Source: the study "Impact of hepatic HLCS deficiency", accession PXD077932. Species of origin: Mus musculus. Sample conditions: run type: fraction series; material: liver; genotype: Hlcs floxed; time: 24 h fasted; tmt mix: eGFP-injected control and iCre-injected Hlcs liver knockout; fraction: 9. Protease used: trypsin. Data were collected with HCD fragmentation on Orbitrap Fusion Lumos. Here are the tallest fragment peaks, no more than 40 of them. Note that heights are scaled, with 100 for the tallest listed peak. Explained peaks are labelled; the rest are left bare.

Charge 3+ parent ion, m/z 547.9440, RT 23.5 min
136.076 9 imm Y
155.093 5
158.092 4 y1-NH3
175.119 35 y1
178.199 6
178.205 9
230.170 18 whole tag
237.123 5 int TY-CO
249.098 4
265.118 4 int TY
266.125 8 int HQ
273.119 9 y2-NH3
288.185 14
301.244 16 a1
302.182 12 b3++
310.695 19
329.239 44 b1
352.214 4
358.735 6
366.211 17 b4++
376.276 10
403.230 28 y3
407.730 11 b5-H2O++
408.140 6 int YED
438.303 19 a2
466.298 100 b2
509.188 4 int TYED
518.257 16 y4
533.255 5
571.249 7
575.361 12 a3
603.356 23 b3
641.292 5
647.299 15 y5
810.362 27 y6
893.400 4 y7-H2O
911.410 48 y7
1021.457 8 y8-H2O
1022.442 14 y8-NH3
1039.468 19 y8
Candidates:
1. (tmt)-VHHQTYEDIDR	99%
Modified residues: a TMT 6/10/11-plex tag on the N-terminus
Molecular formula: C68[13C]4H109N20[15N]O23
Mass error: -0.5 ppm
Explained intensity: 85%
Cleavages seen: 9 of 10
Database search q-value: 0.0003
Source protein: Small ribosomal subunit protein mS22 (Mrps22, Q9CXW2)
Residues: 244-254
Measured neutral mass: 1640.810 Da